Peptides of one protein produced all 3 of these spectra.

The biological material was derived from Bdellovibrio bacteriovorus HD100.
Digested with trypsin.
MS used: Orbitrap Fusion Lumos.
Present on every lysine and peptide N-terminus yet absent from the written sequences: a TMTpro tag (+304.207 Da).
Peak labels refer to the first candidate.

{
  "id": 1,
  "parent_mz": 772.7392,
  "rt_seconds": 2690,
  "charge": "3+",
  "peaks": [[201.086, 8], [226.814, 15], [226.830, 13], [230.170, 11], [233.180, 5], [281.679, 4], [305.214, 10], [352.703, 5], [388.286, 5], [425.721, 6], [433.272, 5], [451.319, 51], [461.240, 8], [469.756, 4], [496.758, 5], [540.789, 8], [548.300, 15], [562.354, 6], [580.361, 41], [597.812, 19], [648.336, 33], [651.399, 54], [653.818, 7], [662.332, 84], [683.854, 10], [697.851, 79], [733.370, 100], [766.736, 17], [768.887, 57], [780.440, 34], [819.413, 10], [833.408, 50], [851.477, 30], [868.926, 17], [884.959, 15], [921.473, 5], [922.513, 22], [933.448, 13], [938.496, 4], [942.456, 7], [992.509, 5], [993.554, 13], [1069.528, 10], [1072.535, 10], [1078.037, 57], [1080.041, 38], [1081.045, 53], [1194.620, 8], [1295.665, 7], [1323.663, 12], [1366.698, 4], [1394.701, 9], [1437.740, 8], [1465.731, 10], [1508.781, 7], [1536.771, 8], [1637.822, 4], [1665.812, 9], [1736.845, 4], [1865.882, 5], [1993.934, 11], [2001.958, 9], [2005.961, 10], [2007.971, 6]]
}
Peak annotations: 733.370 = b11 2+, 662.332 = b9 2+, 697.851 = b10 2+, 768.887 = b12 2+, 651.399 = y3, 451.319 = y1, 833.408 = b13 2+, 580.361 = y2, 780.440 = y4, 851.477 = y5, 922.513 = y6, 597.812 = b8 2+, 868.926 = b14 2+, 766.736 = precursor-H2O 3+, 548.300 = b2, 884.959 = y14 2+, 993.554 = y7, 933.448 = b15 2+, 1323.663 = b9, 1465.731 = b11, 305.214 = cleaved tag, 1665.812 = b13, 1394.701 = b10, 1536.771 = b12, 461.240 = b5-NH3 2+, 1437.740 = a11, 540.789 = b7 2+, 201.086 = int EA, 1194.620 = b8, 1508.781 = a12, 1295.665 = a9, 653.818 = b9-NH3 2+, 562.354 = y2-H2O, 425.721 = b4-NH3 2+, 992.509 = b6-NH3, 496.758 = b6-NH3 2+, 921.473 = b5-NH3, 1865.882 = b15, 352.703 = b3 2+, 433.272 = b1, 281.679 = y2-H2O 2+, 1366.698 = a10, 1637.822 = a13, 469.756 = b5 2+, 1736.845 = b14, 938.496 = b5
Assignment: QDRYAAANEAAAEAEK 0.99

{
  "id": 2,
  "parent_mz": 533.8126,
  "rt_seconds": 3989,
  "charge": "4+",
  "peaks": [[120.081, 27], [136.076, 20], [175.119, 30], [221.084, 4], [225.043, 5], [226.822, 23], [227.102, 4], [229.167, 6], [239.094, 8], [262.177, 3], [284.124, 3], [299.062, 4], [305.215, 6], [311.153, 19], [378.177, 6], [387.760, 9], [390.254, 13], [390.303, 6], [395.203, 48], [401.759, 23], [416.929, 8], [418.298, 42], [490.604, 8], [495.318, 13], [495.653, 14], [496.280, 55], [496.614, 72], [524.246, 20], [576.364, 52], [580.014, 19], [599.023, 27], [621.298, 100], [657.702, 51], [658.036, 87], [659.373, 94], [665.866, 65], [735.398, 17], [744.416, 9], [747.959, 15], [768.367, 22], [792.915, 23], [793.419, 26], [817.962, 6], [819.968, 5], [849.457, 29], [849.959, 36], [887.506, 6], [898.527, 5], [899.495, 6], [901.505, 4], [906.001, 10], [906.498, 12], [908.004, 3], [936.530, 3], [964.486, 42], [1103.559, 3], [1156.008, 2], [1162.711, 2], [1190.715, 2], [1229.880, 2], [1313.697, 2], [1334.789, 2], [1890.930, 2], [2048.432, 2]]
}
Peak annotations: 621.298 = y5, 496.614 = y12 3+ iso1, 665.866 = y11 2+, 496.280 = y12 3+, 576.364 = b7-NH3 2+, 395.203 = y3, 964.486 = y8, 418.298 = b1, 849.959 = y14-NH3 2+ iso1, 175.119 = y1, 849.457 = y14-NH3 2+, 120.081 = imm F, 599.023 = b13 3+, 793.419 = y13-NH3 2+ iso1, 401.759 = b4 2+, 792.915 = y13-NH3 2+, 768.367 = y6, 524.246 = y4, 136.076 = imm Y, 311.153 = y5 2+, 580.014 = b12 3+, 735.398 = y12-NH3 2+, 747.959 = b10-NH3 2+, 390.254 = b7 3+, 305.215 = cleaved tag, 378.177 = y3-NH3, 390.303 = a1, 227.102 = int PE, 1103.559 = y9-NH3, 284.124 = int PEG, 1313.697 = y11-NH3
Assignment: LIDRPIRPVFPEGYR 0.99

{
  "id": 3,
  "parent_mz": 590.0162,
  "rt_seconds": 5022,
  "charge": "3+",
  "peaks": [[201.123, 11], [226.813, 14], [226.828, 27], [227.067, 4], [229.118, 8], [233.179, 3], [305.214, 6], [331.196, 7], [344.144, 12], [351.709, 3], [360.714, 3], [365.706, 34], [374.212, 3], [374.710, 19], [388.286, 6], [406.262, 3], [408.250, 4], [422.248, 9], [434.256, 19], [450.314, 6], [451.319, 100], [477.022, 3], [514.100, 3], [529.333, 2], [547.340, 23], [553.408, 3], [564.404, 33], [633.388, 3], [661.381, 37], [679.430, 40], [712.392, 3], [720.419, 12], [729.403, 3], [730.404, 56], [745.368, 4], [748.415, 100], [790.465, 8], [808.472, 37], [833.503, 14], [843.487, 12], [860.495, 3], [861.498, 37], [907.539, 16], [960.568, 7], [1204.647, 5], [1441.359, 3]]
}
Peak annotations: 451.319 = y1, 748.415 = b4, 730.404 = b4-H2O, 679.430 = y3, 661.381 = b3, 808.472 = y4, 861.498 = b5, 564.404 = y2, 547.340 = b2, 434.256 = b1, 907.539 = y5, 833.503 = a5, 720.419 = a4, 843.487 = b5-H2O, 344.144 = int VED, 201.123 = int SI, 790.465 = y4-H2O, 229.118 = int VE, 960.568 = b6, 305.214 = cleaved tag, 1204.647 = b8, 406.262 = a1, 633.388 = a3, 529.333 = b2-H2O
Assignment: ELNSIVEDLK 0.99

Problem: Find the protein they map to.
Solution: Polyribonucleotide nucleotidyltransferase (pnp, Q6MMS2).

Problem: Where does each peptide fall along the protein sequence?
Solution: LIDRPIRPVFPEGYR (91-105), QDRYAAANEAAAEAEK (262-277), ELNSIVEDLK (295-304).

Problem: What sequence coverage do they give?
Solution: 41 of the 697 residues, or 6%.